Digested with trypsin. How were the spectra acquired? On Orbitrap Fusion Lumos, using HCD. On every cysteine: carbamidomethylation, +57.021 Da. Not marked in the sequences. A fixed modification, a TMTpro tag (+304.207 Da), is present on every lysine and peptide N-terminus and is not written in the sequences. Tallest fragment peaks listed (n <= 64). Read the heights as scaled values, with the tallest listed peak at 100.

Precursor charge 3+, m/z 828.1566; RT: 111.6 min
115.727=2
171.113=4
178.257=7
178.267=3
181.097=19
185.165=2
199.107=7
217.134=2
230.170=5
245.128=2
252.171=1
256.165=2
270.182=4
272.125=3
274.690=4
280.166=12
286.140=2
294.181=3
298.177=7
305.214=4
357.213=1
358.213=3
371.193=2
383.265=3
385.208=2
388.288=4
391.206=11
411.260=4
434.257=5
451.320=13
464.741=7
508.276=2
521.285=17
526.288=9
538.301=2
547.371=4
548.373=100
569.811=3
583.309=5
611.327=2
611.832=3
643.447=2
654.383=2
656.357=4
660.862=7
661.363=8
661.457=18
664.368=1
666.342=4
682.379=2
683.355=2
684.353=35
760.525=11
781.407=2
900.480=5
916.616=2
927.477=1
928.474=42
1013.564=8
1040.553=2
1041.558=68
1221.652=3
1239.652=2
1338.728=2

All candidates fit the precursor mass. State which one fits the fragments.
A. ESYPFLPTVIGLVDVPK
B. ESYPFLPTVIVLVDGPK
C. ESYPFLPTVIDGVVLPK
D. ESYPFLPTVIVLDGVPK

C.

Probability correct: 0.99
Annotation:
171.113 internal PT-CO
181.097 internal PT-H2O
199.107 internal PT
217.134 internal PF-CO
245.128 internal PF
256.165 internal GVV
272.125 internal DGV
274.690 y2++
280.166 internal PTV-H2O
286.140 internal IDG
298.177 internal PTV
305.214 tag ion
358.213 internal PFL
371.193 internal DGVV
385.208 internal VIDG
411.260 internal LPTV
434.257 b1
451.320 y1
521.285 b2
526.288 internal PTVID
548.373 y2
583.309 internal PTVIDG
643.447 y3-H2O
656.357 a3
661.457 y3
666.342 b3-H2O
684.353 b3
760.525 y4
781.407 b4
900.480 a5
916.616 y6
928.474 b5
1013.564 a6
1041.558 b6
1221.652 b8-H2O
1239.652 b8
1338.728 b9